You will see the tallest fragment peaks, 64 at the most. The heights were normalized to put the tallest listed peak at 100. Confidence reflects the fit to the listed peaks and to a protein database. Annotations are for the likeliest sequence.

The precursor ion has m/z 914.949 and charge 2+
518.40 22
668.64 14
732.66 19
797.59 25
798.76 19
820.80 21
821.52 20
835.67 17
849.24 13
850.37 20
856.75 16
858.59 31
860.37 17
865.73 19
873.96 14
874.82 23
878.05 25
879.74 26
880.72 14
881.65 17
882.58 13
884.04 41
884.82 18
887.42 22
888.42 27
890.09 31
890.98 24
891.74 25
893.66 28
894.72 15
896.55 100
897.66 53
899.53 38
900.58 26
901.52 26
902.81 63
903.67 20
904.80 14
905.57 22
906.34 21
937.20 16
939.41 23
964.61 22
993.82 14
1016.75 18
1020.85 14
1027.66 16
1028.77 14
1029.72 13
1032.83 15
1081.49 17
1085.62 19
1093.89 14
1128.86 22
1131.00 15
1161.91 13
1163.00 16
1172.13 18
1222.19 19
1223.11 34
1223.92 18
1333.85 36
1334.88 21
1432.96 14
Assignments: [(1333.85, "y12"), (858.59, "y16++"), (893.66, "b9-H2O"), (797.59, "b8"), (518.40, "y4"), (1334.88, "y12 isotope"), (732.66, "y6"), (894.72, "b9-H2O isotope"), (1032.83, "y9"), (668.64, "b7"), (1432.96, "y13"), (1161.91, "y10")]
Best candidate: LPADVGDENGETIITER
Estimated probability: 90%
Runners-up: none close
Calculated mass: 1827.8850 Da
Precursor neutral mass: 1827.883 Da
Residues the ladder does not order: P2-D4, G6-D7, N9-E11, T12-I13, I14-R17

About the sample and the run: The sample derives from Selaginella moellendorffii. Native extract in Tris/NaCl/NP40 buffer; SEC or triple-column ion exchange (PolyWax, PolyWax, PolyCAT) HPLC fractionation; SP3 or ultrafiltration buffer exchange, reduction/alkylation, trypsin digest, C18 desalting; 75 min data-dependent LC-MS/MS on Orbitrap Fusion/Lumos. Sample details: run type: fraction series; material: green tissue; extract: native protein extract, size exclusion chromatography; fraction: SEC fraction 12. Proteins were subjected to digestion with trypsin. The instrument was Orbitrap Fusion Lumos. Fragments were measured at unit resolution, so match them within 0.5 m/z.